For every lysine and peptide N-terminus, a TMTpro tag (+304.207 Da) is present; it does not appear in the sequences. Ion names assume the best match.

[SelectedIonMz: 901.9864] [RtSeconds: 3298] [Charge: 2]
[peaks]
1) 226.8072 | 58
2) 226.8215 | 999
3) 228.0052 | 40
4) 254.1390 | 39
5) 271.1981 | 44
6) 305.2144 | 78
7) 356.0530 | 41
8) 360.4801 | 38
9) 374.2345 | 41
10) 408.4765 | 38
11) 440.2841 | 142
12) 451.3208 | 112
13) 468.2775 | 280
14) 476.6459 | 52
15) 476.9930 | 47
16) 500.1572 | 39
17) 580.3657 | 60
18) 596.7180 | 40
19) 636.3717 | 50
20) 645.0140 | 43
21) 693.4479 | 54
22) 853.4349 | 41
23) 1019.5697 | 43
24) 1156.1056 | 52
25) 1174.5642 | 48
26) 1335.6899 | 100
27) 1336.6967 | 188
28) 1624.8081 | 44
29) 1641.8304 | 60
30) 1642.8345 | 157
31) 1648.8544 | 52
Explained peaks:
* 451.3208 = y1+ +K
* 580.3657 = y2+ +E
* 693.4479 = y3+ +I
* 1335.6899 = y9+
* 468.2775 = b1+ +Y
* 636.3717 = b3+ +PA
* 440.2841 = a1+
* 305.2144 = cleaved tag
Candidate sequences:
  YPATDEEIEK: 99%
Mods: only the fixed ones | Formula: C68[13C]14H129N13[15N]4O27 | Calculated mass: 1801.9595 Da | Precursor mass error: -0.7 ppm | Cleavages seen: 5 of 9 | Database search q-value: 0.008 | Observed mass: 1801.958 Da

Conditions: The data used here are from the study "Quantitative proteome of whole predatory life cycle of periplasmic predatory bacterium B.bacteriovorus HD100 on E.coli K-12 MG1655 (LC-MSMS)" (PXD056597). Source organism: Bdellovibrio bacteriovorus HD100. Digested with trypsin. Acquired on Orbitrap Fusion Lumos.